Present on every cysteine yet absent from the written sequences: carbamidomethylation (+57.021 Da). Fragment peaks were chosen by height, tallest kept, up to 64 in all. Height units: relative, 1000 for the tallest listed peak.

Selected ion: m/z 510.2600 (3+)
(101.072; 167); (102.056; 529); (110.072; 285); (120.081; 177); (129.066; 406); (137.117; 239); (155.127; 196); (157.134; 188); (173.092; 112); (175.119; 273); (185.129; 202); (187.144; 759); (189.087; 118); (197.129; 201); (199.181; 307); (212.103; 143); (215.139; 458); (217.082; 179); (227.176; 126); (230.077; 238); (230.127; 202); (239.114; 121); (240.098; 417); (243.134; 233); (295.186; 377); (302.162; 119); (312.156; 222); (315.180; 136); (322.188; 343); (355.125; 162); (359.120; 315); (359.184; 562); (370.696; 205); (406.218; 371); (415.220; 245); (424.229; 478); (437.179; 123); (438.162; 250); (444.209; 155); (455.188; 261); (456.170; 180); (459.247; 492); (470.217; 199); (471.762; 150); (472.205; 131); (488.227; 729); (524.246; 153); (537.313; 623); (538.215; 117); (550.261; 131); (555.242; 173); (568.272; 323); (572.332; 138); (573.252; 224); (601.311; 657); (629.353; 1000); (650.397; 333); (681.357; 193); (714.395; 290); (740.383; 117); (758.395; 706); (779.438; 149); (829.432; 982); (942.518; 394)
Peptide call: QQDTILAEGLHFR at M+1, probable
Calculated monoisotopic mass: 1526.7841 Da
Organism: Homo sapiens
Measured neutral mass: 1527.758 Da (M+1 peak)
Fragment assignments:
629.35	y5
829.43	y7
187.14	TI-CO internal
758.40	y6
102.06	E immonium
459.25	y3
215.14	TI internal
240.10	b2-NH3
942.52	y8
406.22	y7-H2O(2+)
322.19	y2
568.27	b5-H2O
199.18	IL-CO internal
110.07	H immonium
175.12	y1
455.19	b4-H2O
415.22	y7(2+)
370.70	y6-H2O(2+)
230.13	y3(2+)
185.13	LA internal
197.13	TI-H2O internal
681.36	b6-H2O
157.13	LA-CO internal
456.17	b4-NH3
217.08	DT internal
120.08	F immonium
101.07	a1
355.13	b3-NH3
471.76	y8(2+)
572.33	y4
315.18	y5(2+)
227.18	IL internal
239.11	b2-H2O
189.09	DT-CO internal
740.38	y6-H2O

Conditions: The biological source of the sample is Homo sapiens. Conditions of this sample: strain: HEK293; material: cells; extract: total proteome; method: SILAC labelling; fraction: 11. Dissociation method: HCD.